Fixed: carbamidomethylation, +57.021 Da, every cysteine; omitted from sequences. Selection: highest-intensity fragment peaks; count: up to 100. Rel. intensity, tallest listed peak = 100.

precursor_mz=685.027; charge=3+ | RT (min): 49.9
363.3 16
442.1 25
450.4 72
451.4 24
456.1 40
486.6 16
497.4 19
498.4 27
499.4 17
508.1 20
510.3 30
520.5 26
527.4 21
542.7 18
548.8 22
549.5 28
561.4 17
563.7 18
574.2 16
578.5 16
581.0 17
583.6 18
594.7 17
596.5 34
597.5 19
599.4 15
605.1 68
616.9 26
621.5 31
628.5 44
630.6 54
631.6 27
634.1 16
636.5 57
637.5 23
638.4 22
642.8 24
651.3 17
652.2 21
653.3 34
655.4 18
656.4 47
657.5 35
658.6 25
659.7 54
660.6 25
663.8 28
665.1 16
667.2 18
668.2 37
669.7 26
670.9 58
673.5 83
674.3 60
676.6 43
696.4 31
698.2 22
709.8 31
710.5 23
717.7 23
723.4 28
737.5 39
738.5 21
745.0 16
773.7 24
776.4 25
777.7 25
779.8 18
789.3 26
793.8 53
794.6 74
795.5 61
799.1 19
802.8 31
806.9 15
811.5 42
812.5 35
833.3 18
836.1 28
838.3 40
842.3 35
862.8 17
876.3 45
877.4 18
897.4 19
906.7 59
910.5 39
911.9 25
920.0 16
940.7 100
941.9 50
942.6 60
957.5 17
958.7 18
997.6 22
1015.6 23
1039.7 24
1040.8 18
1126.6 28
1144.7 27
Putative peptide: RGVIAVSQVEGYGTWFQR
How sure: confident
Other possibilities: none
Modified residues: none
Chemical formula: C93H141N27O26
Bonds covered: 11 of 17
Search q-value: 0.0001
From protein: Uncharacterized protein (Tb05.1P6.850, Q57ZP1)
Neutral mass: 2052.059 Da
Marked peaks: [(450.4, "y3"), (636.5, "y4"), (737.5, "y5"), (794.6, "y6"), (957.5, "y7"), (497.4, "b5"), (596.5, "b6"), (811.5, "b8"), (456.1, "b9(2+)"), (1039.7, "b10"), (520.5, "b10(2+)"), (630.6, "b12(2+)"), (709.8, "b14(2+)"), (802.8, "b15(2+)"), (876.3, "b16(2+)"), (578.5, "b6-H2O"), (451.4, "y3 iso1"), (637.5, "y4 iso1"), (738.5, "y5 iso1"), (1040.8, "b10 iso1")]

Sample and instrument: Derived from Trypanosoma brucei brucei TREU927. Conditions of this sample: strain: TREU927; material: affinity-purified mitoribosomal small subunit assembly intermediate. Proteins were subjected to digestion with trypsin. The mass spectrometer was LTQ Orbitrap Elite. Fragment tolerance: 0.5 m/z.